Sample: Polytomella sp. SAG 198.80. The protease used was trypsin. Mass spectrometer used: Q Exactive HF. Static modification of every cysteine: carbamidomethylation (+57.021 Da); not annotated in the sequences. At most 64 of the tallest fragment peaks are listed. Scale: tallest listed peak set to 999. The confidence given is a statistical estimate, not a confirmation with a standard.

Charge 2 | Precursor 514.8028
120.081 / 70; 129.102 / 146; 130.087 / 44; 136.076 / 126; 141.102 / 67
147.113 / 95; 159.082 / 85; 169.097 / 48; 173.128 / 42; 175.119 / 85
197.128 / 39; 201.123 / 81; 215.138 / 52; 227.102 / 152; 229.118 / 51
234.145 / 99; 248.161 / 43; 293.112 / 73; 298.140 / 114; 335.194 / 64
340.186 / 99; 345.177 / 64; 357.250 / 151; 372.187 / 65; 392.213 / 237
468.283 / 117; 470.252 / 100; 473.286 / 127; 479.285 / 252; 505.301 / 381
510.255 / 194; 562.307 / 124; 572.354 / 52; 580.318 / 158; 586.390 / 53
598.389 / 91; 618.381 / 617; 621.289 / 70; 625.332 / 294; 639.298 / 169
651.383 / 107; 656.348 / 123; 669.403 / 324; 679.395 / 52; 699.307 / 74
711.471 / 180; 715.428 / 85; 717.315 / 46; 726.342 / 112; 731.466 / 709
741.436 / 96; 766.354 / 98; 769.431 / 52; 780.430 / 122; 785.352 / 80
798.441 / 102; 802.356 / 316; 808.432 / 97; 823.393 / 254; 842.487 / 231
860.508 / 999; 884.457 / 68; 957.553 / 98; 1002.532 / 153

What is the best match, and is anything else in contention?
- APEILLGSTK 0.99

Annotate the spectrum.
ion	m/z
y8	860.508
y7	731.466
y6	618.381
y5	505.301
y9^2	479.285
y4	392.213
int(PE)	227.102
y1-H2O	129.102
b3	298.140
int(PEI)	340.186
y9	957.553
y1	147.113
a2	141.102
y3	335.194
b2	169.097
y1-NH3	130.087
y2	248.161